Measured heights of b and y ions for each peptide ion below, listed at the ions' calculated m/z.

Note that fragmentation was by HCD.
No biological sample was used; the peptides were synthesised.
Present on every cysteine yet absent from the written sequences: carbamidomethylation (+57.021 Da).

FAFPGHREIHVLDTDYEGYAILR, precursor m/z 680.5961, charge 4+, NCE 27
868.431  1.000 "b15^2"
692.409  0.865 "y6"
472.324  0.600 "y4"
949.963  0.342 "b16^2"
1042.995  0.300 "b18^2"
401.287  0.264 "y3"
821.452  0.209 "y7"
635.388  0.208 "y5"
1014.484  0.152 "b17^2"
288.203  0.134 "y2"
579.290  0.130 "b15^3"
760.394  0.119 "b13^2"
646.338  0.083 "b11^2"
175.119  0.072 "y1"
219.113  0.070 "b2"
318.197  0.058 "y5^2"
702.880  0.056 "b12^2"
596.804  0.050 "b10^2"
834.424  0.041 "y21^3"
492.761  0.039 "y8^2"
695.666  0.038 "b18^3"
810.918  0.035 "b14^2"
984.515  0.033 "y8"
633.644  0.028 "b16^3"
366.181  0.028 "b3"
346.708  0.027 "y6^2"
785.401  0.027 "y20^3"
676.659  0.026 "b17^3"
832.918  0.024 "y14^2"
942.458  0.024 "b8"
1055.542  0.020 "b9"
1160.045  0.016 "b20^2"
1124.526  0.015 "b19^2"
507.265  0.015 "b13^3"
1291.669  0.011 "b11"
889.460  0.011 "y15^2"
236.666  0.011 "y4^2"
1192.601  0.010 "b10"
658.312  0.009 "y11^2"
411.229  0.009 "y7^2"

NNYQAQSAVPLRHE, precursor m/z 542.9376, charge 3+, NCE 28
651.357  1.000 "y5"
326.182  0.333 "y5^2"
554.299  0.303 "y10^2"
554.305  0.303 "y4"
699.860  0.300 "y12^2"
229.093  0.209 "b2"
148.060  0.192 "y1"
618.328  0.183 "y11^2"
750.426  0.101 "y6"
908.495  0.090 "y8"
392.156  0.088 "b3"
740.376  0.080 "b13^2"
591.252  0.078 "b5"
454.751  0.062 "y8^2"
518.780  0.054 "y9^2"
821.463  0.043 "y7"
375.716  0.042 "y6^2"
1107.591  0.033 "y10"
756.881  0.033 "y13^2"
520.215  0.029 "b4"
441.220  0.027 "y3"
285.119  0.025 "y2"
877.380  0.025 "b8"
1036.553  0.018 "y9"
719.311  0.012 "b6"

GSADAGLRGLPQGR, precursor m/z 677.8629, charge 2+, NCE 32
512.804  1.000 "y10^2"
457.252  0.168 "y4"
627.357  0.146 "y6"
898.474  0.126 "b10"
175.119  0.110 "y1"
331.125  0.052 "b4"
1123.585  0.052 "b12"
1180.607  0.048 "b13"
570.318  0.044 "y11^2"
570.336  0.044 "y5"
728.369  0.032 "b8"
232.140  0.029 "y2"
785.390  0.026 "b9"
477.286  0.026 "y9^2"
145.061  0.022 "b2"
402.162  0.018 "b5"
562.296  0.016 "b12^2"
216.098  0.012 "b3"

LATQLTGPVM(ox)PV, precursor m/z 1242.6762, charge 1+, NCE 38
362.174  1.000 "y3"
215.139  0.916 "y2"
414.235  0.435 "b4"
185.128  0.410 "b2"
286.176  0.235 "b3"
558.296  0.193 "y5"
527.319  0.174 "b5"
615.317  0.147 "y6"
685.388  0.106 "b7"
628.366  0.072 "b6"
881.509  0.052 "b9"
782.441  0.051 "b8"
716.365  0.044 "y7"

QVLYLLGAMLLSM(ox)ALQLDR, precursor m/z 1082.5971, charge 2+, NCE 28
1434.744  1.000 "y13"
504.282  0.479 "b4"
341.218  0.415 "b3"
617.366  0.410 "b5"
1306.686  0.390 "y11"
949.477  0.390 "y8"
1547.828  0.380 "y14"
531.289  0.363 "y4"
403.230  0.325 "y3"
228.134  0.313 "b2"
1062.561  0.294 "y9"
644.373  0.280 "y5"
1377.723  0.275 "y12"
715.410  0.254 "y6"
1175.645  0.250 "y10"
730.450  0.248 "b6"
175.119  0.215 "y1"
858.508  0.205 "b8"
290.146  0.176 "y2"
862.445  0.148 "y7"
989.549  0.144 "b9"
1018.568  0.132 "y18^2"
1660.912  0.126 "y15"
1102.633  0.117 "b10"

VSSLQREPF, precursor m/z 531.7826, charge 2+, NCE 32
876.457  1.000 "y7"
963.489  0.916 "y8"
676.341  0.707 "y5"
263.139  0.470 "y2"
789.425  0.344 "y6"
800.426  0.284 "b7"
548.283  0.282 "y4"
187.108  0.280 "b2"
671.383  0.086 "b6"
166.086  0.071 "y1"
395.216  0.070 "y6^2"
274.140  0.039 "b3"
482.248  0.020 "y8^2"
438.732  0.015 "y7^2"
338.674  0.014 "y5^2"
400.717  0.014 "b7^2"
449.243  0.012 "b8^2"
387.224  0.009 "b4"

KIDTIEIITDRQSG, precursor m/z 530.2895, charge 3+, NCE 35
663.306  1.000 "y6"
700.388  0.359 "b6"
776.390  0.285 "y7"
813.472  0.248 "b7"
562.258  0.230 "y5"
447.231  0.155 "y4"
571.345  0.115 "b5"
163.071  0.082 "y2"
286.176  0.080 "b5^2"
458.261  0.067 "b4"
889.474  0.056 "y8"
357.213  0.048 "b3"
332.156  0.031 "y6^2"
242.186  0.030 "b2"
388.698  0.028 "y7^2"
350.697  0.019 "b6^2"
926.556  0.017 "b8"
291.130  0.013 "y3"
649.869  0.009 "b11^2"
713.899  0.008 "b12^2"
1018.516  0.008 "y9"
757.415  0.008 "b13^2"

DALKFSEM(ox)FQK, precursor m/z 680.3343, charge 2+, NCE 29
932.418  1.000 "y7"
530.760  0.593 "y8^2"
785.350  0.473 "y6"
587.302  0.346 "y9^2"
187.071  0.303 "b2"
1060.513  0.290 "y8"
147.113  0.242 "y1"
622.821  0.237 "y10^2"
300.155  0.223 "b3"
575.319  0.218 "b5"
569.275  0.121 "y4"
275.171  0.120 "y2"
422.240  0.113 "y3"
428.250  0.096 "b4"
938.429  0.092 "b8"
698.318  0.089 "y5"
791.393  0.079 "b7"
662.351  0.073 "b6"
1085.497  0.067 "b9"
469.718  0.064 "b8^2"
1213.556  0.052 "b10"
1173.597  0.034 "y9"
607.282  0.011 "b10^2"
543.252  0.007 "b9^2"

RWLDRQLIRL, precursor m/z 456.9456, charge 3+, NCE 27
457.283  1.000 "y7^2"
399.769  0.066 "y6^2"
132.102  0.035 "y1"
571.299  0.032 "b4"
606.864  0.027 "y9^2"
456.272  0.026 "b3"
364.204  0.025 "b5^2"
642.430  0.023 "y5"
484.775  0.014 "b7^2"
541.317  0.013 "b8^2"
401.287  0.010 "y3"
513.825  0.009 "y8^2"
288.203  0.008 "y2"

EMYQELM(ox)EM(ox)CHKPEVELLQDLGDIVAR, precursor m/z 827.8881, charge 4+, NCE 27
630.357  1.000 "y6"
858.468  0.472 "y8"
743.441  0.259 "y7"
573.336  0.207 "y5"
458.309  0.201 "y4"
1283.552  0.194 "b20^2"
986.527  0.194 "y9"
345.224  0.160 "y3"
175.119  0.147 "y1"
1105.467  0.132 "b17^2"
1162.009  0.100 "b18^2"
261.090  0.094 "b2"
372.224  0.067 "y7^2"
246.156  0.058 "y2"
1060.501  0.052 "y26^3"
1048.925  0.044 "b16^2"
962.466  0.033 "y24^3"
1226.039  0.031 "b19^2"
493.767  0.031 "y9^2"
984.404  0.025 "b15^2"

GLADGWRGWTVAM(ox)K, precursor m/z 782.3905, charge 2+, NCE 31
604.306  1.000 "y10^2"
1270.633  0.910 "b12"
365.185  0.896 "y3"
294.148  0.880 "y2"
1199.596  0.770 "b11"
147.113  0.681 "y1"
1100.527  0.445 "b10"
171.113  0.373 "b2"
999.480  0.320 "b9"
697.338  0.212 "y12^2"
756.379  0.173 "b7"
550.767  0.171 "b10^2"
600.301  0.166 "b11^2"
464.254  0.159 "y4"
661.819  0.146 "y11^2"
1417.668  0.140 "b13"
635.820  0.136 "b12^2"
565.301  0.136 "y5"
751.381  0.131 "y6"
242.150  0.109 "b3"
709.338  0.104 "b13^2"
1207.604  0.083 "y10"
964.503  0.053 "y8"
808.402  0.049 "y7"
1322.631  0.045 "y11"
357.177  0.043 "b4"
753.880  0.041 "y13^2"
813.400  0.033 "b8"
1393.668  0.032 "y12"